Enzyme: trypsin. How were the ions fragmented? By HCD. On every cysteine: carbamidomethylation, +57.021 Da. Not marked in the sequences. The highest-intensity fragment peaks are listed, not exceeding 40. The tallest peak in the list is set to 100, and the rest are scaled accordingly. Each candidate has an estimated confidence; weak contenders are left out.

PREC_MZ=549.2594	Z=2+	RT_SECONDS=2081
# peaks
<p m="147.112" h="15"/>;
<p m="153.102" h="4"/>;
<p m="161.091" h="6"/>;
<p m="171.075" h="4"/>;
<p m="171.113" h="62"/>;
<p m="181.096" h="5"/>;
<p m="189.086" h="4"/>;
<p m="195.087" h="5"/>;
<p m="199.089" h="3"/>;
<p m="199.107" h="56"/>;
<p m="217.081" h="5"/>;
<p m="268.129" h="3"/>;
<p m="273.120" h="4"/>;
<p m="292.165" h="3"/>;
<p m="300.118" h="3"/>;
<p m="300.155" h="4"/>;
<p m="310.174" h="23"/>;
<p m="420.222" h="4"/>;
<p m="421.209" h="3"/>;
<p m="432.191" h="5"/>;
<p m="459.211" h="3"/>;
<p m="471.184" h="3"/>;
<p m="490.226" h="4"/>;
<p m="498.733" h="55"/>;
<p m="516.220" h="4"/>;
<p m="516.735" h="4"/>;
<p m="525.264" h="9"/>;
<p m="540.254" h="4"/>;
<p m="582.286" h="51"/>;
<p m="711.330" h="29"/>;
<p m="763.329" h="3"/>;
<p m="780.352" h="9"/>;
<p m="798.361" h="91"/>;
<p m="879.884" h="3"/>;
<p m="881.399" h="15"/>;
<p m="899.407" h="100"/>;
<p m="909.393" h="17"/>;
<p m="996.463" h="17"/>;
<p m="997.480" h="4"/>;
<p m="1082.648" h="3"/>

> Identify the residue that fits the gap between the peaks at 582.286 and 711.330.
For a gap of 129.044, the match is glutamate (E), with residue mass 129.043.

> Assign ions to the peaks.
y1 (147.112) | int TS-CO (161.091) | int TS-H2O (171.075) | a2 (171.113) | b2-H2O (181.096) | int TS (189.086) | b2 (199.107) | int SE (217.081) | int GSQ (273.120) | y2-H2O (292.165) | b3 (300.155) | y2 (310.174) | y3-H2O (420.222) | y3-NH3 (421.209) | y9-NH3(2+) (490.226) | y9(2+) (498.733) | y4 (525.264) | p-H2O(2+) (540.254) | y5 (582.286) | y6 (711.330) | y7-H2O (780.352) | y7 (798.361) | y8-H2O (881.399) | y8 (899.407) | y9 (996.463)

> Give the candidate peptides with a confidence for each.
TPTSEGSQYK (prob. 99%)

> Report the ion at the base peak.
m/z 899.407 is due to y8, that is, the last 8 residues (TSEGSQYK), charge 1+.

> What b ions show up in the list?
b2 and b3.